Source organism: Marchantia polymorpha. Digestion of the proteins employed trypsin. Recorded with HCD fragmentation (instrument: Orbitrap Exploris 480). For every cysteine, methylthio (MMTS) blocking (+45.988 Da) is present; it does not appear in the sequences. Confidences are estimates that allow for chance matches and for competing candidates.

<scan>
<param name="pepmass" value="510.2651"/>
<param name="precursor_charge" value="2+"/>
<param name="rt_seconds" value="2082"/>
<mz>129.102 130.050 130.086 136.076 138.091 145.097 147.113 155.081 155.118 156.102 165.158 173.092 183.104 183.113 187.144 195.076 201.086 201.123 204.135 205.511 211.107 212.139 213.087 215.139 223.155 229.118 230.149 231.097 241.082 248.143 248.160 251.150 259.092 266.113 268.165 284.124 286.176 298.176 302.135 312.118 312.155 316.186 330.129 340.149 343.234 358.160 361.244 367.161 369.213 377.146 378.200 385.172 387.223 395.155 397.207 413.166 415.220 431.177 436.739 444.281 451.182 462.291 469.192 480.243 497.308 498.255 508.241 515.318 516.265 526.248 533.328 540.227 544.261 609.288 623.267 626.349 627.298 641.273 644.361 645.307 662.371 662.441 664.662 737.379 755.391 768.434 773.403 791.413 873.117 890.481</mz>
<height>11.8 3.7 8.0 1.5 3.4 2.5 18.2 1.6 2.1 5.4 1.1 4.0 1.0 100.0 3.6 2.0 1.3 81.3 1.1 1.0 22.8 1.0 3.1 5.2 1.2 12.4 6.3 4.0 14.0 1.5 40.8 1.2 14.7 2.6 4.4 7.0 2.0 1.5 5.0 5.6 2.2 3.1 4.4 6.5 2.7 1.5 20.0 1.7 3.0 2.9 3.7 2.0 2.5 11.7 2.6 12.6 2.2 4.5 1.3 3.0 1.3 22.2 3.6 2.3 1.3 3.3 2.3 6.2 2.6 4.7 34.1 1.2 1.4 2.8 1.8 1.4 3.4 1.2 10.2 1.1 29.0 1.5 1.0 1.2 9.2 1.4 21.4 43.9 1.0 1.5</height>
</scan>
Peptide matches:
1) EVEEATLTK - 99%
Formula: C43H74N10O18 | Calculated mass: 1018.5183 Da | Bonds covered: 8 of 8 | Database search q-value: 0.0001 | Protein match: Gelsolin-like domain-containing protein (Mp_7g09750, A0AAF6BXV9) | Taxon: Marchantia polymorpha | Order taken from the database: none
Peak annotations:
201.12: a2
791.41: y7
248.16: y2
533.33: y5
662.37: y6
211.11: b2-H2O
462.29: y4
773.40: y7-H2O
361.24: y3
147.11: y1
259.09: internal EE
241.08: internal EE-H2O
229.12: b2
129.10: y1-H2O
644.36: y6-H2O
130.09: y1-NH3
284.12: internal EAT-H2O
340.15: b3-H2O
230.15: y2-H2O
515.32: y5-H2O
312.12: internal EEA-H2O
215.14: internal TL
302.14: internal EAT
431.18: internal EEAT
330.13: internal EEA
268.17: internal ATL-H2O
231.10: internal EE-CO
173.09: internal AT
187.14: internal TL-CO
469.19: b4-H2O
316.19: internal TLT
444.28: y4-H2O
343.23: y3-H2O
387.22: internal ATLT
145.10: internal AT-CO
415.22: internal EATL
286.18: internal ATL
155.08: internal AT-H2O
298.18: internal TLT-H2O
358.16: b3
890.48: y8
201.09: internal EA
436.74: y8-H2O++
540.23: b5-H2O
641.27: b6-H2O